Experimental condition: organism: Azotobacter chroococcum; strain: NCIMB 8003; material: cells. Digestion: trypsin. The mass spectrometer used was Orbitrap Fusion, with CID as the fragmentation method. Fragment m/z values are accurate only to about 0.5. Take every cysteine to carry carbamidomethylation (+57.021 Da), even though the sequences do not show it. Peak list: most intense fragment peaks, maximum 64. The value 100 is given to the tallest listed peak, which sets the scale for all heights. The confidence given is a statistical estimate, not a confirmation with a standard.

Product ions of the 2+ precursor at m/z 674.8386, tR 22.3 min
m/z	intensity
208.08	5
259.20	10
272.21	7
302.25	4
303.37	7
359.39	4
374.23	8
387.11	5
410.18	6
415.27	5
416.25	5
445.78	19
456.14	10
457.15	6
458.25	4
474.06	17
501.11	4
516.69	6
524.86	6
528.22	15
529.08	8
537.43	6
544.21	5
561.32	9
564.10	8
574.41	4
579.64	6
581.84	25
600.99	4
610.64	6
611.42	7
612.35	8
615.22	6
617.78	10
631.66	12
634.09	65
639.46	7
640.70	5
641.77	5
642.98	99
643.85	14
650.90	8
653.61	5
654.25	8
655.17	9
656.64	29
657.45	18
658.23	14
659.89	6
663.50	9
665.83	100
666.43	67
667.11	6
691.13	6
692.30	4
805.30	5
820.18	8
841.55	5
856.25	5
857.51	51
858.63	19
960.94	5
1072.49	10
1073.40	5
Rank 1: EM[Oxidation]QSPESVAAKR - 99%
Modified residues: oxidation on M2
Calculated mass: 1347.6453 Da
Share of listed intensity explained: 28%
Labelled peaks:
665.83: precursor-H2O++
857.51: y8+
858.63: y8+ iso1
631.66: y6+
259.20: b2-H2O+
1072.49: y10+
561.32: a5+
374.23: y3+
303.37: y2+
387.11: b3-H2O+
805.30: b7+
1073.40: y10+ iso1